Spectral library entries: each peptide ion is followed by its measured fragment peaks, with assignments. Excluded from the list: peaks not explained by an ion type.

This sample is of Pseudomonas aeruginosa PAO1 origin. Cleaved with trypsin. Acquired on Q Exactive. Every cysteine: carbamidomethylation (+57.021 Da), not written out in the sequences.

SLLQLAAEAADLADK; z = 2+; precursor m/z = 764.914
173.128	66	a2
201.122	87	b2
214.153	11	int(LQ-CO)
242.149	83	int(LQ)
258.107	6	int(AAD)
262.138	21	y2
272.123	12	int(AAE)
296.195	13	b3-H2O
313.186	8	int(QLA)
314.206	35	b3
333.175	25	y3
343.159	8	int(AAEA)
355.232	19	int(LLQ)
371.189	8	int(AADL)
424.255	12	b4-H2O
425.236	7	b4-NH3
446.259	36	y4
537.337	7	b5-H2O
555.347	11	b5
561.285	27	y5
599.306	16	y12-H2O(2+)
632.322	23	y6
703.357	41	y7
814.392	6	y8-H2O
832.400	34	y8
903.436	66	y9
974.474	100	y10
1087.557	61	y11
1198.590	16	y12-NH3
1215.612	17	y12
Conf.: very strong, 99%

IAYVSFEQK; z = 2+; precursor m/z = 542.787
157.133	70	a2
185.128	57	b2
207.112	28	int(AY-CO)
235.108	31	int(AY)
235.144	46	int(YV-CO)
240.098	10	int(EQ-H2O)
257.160	21	y2-H2O
258.109	13	int(EQ)
258.144	35	y2-NH3
263.138	14	int(YV)
275.171	32	y2
277.119	8	int(FE)
332.161	4	int(YVS-H2O)
334.175	4	int(AYV)
348.191	18	b3
350.173	8	int(YVS)
364.149	14	int(SFE)
386.203	30	y3-H2O
404.212	16	y3
492.210	10	int(SFEQ)
551.282	24	y4
621.291	3	y5-NH3
638.313	100	y5
737.381	46	y6
883.425	4	y7-NH3
900.445	66	y7
971.480	38	y8
Conf.: very strong, 99%

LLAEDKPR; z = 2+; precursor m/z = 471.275
175.119	11	y1
199.180	53	a2
227.176	16	b2
358.190	28	y6(2+)
400.269	49	y3
414.734	8	y7(2+)
515.297	33	y4
644.335	11	y5
715.371	100	y6
828.454	12	y7
Conf.: very strong, 99%

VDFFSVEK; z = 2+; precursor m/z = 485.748
187.108	100	a2
201.123	4	int(VE-CO)
207.113	10	int(FS-CO)
215.102	80	b2
217.097	8	int(FS-H2O)
229.118	8	int(VE)
235.107	51	int(FS)
258.144	65	y2-H2O
263.102	39	int(DF)
267.149	35	int(FF-CO)
276.155	64	y2
295.144	30	int(FF)
364.166	38	int(FFS-H2O)
375.224	33	y3
382.174	27	int(FFS)
410.171	19	int(DFF)
444.247	5	y4-H2O
462.256	90	y4
497.202	19	int(DFFS)
578.262	11	b5-H2O
591.312	8	y5-H2O
609.323	70	y5
756.391	89	y6
853.412	8	y7-H2O
871.419	81	y7
Conf.: very strong, 99%